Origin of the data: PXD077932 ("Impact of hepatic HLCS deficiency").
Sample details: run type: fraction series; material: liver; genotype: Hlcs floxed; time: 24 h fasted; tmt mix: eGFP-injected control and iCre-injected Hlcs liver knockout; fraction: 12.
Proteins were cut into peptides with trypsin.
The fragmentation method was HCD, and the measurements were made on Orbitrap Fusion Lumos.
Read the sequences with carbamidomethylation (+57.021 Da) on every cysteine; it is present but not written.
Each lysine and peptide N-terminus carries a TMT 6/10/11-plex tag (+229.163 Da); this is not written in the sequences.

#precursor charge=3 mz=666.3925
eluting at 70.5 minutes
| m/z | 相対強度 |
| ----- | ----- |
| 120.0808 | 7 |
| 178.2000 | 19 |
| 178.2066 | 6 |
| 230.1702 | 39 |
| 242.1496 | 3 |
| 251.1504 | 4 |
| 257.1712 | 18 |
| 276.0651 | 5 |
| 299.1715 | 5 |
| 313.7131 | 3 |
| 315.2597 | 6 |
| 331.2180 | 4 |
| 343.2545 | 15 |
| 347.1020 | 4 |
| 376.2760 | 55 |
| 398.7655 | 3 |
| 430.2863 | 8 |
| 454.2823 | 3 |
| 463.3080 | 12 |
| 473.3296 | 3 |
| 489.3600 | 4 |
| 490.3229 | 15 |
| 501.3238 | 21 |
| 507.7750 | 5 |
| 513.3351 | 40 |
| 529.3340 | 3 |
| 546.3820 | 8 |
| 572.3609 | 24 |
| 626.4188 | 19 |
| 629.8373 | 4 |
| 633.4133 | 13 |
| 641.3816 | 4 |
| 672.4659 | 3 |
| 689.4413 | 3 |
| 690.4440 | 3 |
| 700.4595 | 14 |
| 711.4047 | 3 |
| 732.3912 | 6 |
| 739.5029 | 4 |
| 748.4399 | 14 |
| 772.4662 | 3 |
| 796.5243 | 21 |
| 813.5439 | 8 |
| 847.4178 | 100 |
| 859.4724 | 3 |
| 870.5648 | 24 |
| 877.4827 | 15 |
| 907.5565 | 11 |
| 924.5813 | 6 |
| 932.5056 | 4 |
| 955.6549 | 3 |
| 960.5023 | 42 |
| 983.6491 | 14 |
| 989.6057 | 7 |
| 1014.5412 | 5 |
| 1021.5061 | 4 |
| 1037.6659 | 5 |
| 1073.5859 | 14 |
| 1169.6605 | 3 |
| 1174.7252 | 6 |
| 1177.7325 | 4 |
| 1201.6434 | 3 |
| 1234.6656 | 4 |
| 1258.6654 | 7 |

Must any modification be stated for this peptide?
No modification to report.

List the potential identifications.
TVAACDLLQGLLHK, very strong, 99%

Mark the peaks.
376.2760 (y1 +K) | 513.3351 (y2 +H) | 257.1712 (y2++) | 626.4188 (y3 +L) | 313.7131 (y3++) | 739.5029 (y4 +L) | 796.5243 (y5 +G) | 398.7655 (y5++) | 924.5813 (y6 +Q) | 1037.6659 (y7 +L) | 331.2180 (b1 +T) | 430.2863 (b2 +V) | 501.3238 (b3 +A) | 572.3609 (b4 +A) | 732.3912 (b5 +C) | 847.4178 (b6 +D) | 960.5023 (b7 +L) | 1073.5859 (b8 +L) | 1201.6434 (b9 +Q) | 1258.6654 (b10 +G) | 907.5565 (y6-NH3) | 454.2823 (y6-NH3++) | 473.3296 (a3) | 932.5056 (a7) | 242.1496 (int(LQ)) | 251.1504 (int(LH)) | 276.0651 (int(CD)) | 299.1715 (int(LQG)) | 347.1020 (int(ACD)) | 230.1702 (intact tag)

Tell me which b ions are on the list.
b1, b2, b3, b4, b5, b6, b7, b8, b9 and b10.

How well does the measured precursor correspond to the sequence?
The calculated m/z is 666.3921, so the error is +0.6 ppm.

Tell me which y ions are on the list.
y1, y2, y3, y4, y5, y6 and y7.

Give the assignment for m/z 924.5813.
Ion: y6. m/z: 924.5813. Corresponds to the last 6 residues (QGLLHK), charge 1+.